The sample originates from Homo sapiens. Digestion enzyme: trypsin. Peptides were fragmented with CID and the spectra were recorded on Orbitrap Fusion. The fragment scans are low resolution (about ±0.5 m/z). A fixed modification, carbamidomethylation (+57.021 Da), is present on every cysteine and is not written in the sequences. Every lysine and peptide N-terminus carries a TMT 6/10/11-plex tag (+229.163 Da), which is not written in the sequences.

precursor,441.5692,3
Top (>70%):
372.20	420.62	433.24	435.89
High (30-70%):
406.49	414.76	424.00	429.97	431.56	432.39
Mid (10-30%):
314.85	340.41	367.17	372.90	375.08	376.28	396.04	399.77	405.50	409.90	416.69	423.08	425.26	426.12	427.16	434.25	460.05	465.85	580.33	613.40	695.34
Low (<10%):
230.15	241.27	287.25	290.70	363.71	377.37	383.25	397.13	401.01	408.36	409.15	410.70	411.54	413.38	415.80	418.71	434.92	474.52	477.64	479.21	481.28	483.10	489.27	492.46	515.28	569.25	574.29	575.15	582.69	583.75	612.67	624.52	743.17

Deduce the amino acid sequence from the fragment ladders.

Neutral mass 1321.686 Da (precursor m/z 441.5692, 3+).

y ladder, starting at 19.018 for water plus a proton, read from the C-terminus:
y1 376.28: +357.26 = K(+229.16)
y2 433.24: +56.96 = G
y3 580.33: +147.09 = F
y4 695.34: +115.01 = D
Subtracting the last y ion from MH+: 627.35 = residues left unassigned

Starting from a proton (1.007), the b series reads from the N-terminus:
b1 367.17: +366.16 = H with the terminal +229.16
b2 481.28: +114.11 = N

From b 481.28, y 695.34 and the neutral mass: 147.08 = maybe F, or M(+15.99)

Reading, N- to C-terminus: HN[147.08]DFGK (unresolved stretches are given as masses).

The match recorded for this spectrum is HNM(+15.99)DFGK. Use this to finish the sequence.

- M(+15.99): calculated 147.035, observed 147.08
The whole peptide comes to 1321.685 Da, against 1321.686 measured.

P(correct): 99%
Marked peaks:
* 435.89 = p-H2O 3+
* 372.20 = b4 2+
* 433.24 = y2
* 314.85 = b3 2+
* 580.33 = y3
* 367.17 = b1
* 376.28 = y1
* 434.25 = y2 M+1
* 695.34 = y4
* 479.21 = y6 2+
* 474.52 = b6 2+
* 241.27 = b2 2+
* 481.28 = b2